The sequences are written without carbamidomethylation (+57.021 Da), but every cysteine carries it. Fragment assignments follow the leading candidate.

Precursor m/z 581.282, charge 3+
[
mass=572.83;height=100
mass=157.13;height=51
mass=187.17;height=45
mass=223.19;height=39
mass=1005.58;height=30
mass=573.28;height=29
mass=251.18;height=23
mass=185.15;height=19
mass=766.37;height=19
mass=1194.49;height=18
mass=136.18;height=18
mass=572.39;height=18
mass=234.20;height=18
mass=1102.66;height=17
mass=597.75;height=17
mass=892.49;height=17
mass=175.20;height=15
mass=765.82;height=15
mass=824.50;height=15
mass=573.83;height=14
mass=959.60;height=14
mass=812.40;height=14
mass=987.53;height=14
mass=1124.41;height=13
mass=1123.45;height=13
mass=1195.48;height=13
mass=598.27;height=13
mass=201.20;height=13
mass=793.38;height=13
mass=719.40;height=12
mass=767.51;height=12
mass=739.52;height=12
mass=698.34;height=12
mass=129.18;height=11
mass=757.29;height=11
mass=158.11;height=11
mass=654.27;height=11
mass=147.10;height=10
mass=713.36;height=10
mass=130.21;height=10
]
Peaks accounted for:
129.18,y1-18
136.18,immonium Y
147.10,y1
157.13,a2
185.15,b2
234.20,y2
573.28,y5-18
597.75,y10^2
654.27,y11^2
698.34,b12^2
719.40,y6
1123.45,y9
1194.49,y10
1195.48,y10 isotope
ID: ALSYLADECKEDISK
Reliability: 99%
Formula: C74H120N18O28S
Calculated monoisotopic mass: 1740.8240 Da
Matched intensity: 33%
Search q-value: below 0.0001
Source protein: Mo-dependent nitrogenase-like (Tery_4114, Q10XA2)
Protein positions: 224-238
Protein's organism: Trichodesmium erythraeum
Observed mass: 1740.824 Da

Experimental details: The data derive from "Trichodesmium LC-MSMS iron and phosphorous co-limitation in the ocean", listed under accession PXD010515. In terms of species, the sample is from Trichodesmium erythraeum IMS101. Sample conditions: strain: IMS101. Protease used: trypsin. MS used: Orbitrap Fusion. Fragment m/z values are accurate only to about 0.5.